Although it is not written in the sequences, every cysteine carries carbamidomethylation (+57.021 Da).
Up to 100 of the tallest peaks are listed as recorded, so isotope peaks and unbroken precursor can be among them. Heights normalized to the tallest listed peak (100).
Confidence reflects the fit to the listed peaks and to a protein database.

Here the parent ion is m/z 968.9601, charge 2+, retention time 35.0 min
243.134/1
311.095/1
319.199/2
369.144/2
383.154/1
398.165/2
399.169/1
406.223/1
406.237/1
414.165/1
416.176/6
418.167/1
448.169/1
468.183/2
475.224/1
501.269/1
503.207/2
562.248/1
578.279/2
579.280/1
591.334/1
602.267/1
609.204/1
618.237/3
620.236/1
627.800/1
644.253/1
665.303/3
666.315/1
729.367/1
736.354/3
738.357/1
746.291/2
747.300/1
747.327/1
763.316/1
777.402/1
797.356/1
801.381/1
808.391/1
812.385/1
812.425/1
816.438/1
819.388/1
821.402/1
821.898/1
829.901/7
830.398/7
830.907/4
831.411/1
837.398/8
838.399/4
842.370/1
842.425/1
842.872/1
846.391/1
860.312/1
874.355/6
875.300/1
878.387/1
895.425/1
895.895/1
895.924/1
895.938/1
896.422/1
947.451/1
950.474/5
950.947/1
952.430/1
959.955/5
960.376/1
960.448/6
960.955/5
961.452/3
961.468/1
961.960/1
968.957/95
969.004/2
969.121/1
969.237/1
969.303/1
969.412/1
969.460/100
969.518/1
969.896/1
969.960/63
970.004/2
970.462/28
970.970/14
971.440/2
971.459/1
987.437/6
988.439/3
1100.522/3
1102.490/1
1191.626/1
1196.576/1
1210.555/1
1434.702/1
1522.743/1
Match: FMHSDQQLLTASGDSTAK
Probability: 50%
Competing matches: FMHSDQQILTASGDSTAK - 50%
The I/L forms fit the peaks equally well.
Measured neutral mass: 1935.906 Da
Fragment ions, taking the likeliest candidate:
319.199 y3
398.165 b3-18
399.169 b3-18 M+1
406.223 y4
416.176 b3
468.183 internal-HSDQ
503.207 b4
578.279 y6
579.280 y6 M+1
618.237 b5
627.800 b11-18^2
665.303 y7
736.354 y8
746.291 b6
747.300 b6 M+1
819.388 y9-18
821.402 y16-17^2
821.898 y16-17^2 M+1
829.901 y16^2
830.398 y16^2 M+1
830.907 y16^2 M+2
831.411 y16^2 M+3
837.398 y9
838.399 y9 M+1
874.355 b7
895.425 y17^2
895.895 b17^2
895.924 y17^2 M+1
896.422 y17^2 M+2
950.474 y10
959.955 precursor-18^2
968.957 precursor^2
987.437 b8
988.439 b8 M+1
1100.522 b9
1191.626 y12
1434.702 y14

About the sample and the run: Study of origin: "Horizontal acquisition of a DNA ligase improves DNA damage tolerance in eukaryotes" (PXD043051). The biological material was derived from Adineta vaga. Experimental condition: material: whole animal soluble protein extract. The peptides come from proteins digested with trypsin. Spectrometer: timsTOF Pro.